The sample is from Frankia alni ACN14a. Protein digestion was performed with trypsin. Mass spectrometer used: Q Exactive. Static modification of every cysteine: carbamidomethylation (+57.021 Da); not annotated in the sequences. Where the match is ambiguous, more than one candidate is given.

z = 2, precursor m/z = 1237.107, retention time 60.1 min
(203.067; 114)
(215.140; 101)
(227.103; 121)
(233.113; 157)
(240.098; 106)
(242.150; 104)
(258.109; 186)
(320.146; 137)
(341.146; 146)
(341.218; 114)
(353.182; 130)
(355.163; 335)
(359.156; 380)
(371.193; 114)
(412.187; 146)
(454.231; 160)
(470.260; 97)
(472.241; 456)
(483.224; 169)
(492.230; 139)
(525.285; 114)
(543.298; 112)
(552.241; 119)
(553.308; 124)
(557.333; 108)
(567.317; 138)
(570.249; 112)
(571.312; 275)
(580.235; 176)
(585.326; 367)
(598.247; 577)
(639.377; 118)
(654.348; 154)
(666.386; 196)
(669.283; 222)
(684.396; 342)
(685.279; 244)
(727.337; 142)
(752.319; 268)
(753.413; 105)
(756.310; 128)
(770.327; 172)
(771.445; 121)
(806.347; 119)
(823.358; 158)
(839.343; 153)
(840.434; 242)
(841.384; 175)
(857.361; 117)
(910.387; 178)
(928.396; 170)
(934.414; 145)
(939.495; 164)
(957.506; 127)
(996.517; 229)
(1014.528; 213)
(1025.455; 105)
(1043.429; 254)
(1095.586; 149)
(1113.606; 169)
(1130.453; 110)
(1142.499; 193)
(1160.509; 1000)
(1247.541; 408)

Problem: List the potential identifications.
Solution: LTEQLVSWGVLSPEQGADATASDV
Certainty: 99%

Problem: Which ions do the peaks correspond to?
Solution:
| m/z | ion |
|---|---|
| 203.067 | internal-SD |
| 215.140 | b2 |
| 227.103 | internal-PE |
| 233.113 | y2 |
| 240.098 | internal-EQ-H2O |
| 242.150 | internal-QL |
| 258.109 | internal-EQ |
| 320.146 | y3 |
| 341.146 | internal-TEQ-H2O |
| 341.218 | internal-QLV |
| 353.182 | internal-EQL-H2O |
| 355.163 | internal-PEQ |
| 359.156 | internal-TEQ |
| 371.193 | internal-EQL |
| 454.231 | b4-H2O |
| 470.260 | internal-EQLV |
| 472.241 | b4 |
| 483.224 | internal-PEQGA |
| 492.230 | y5 |
| 557.333 | a5 |
| 567.317 | b5-H2O |
| 585.326 | b5 |
| 598.247 | internal-PEQGAD |
| 666.386 | b6-H2O |
| 684.396 | b6 |
| 753.413 | b7-H2O |
| 806.347 | y9 |
| 934.414 | y10 |
| 939.495 | b8-H2O |
| 957.506 | b8 |
| 996.517 | b9-H2O |
| 1014.528 | b9 |
| 1095.586 | b10-H2O |
| 1113.606 | b10 |
| 1142.499 | y12-H2O |
| 1160.509 | y12 |
| 1247.541 | y13 |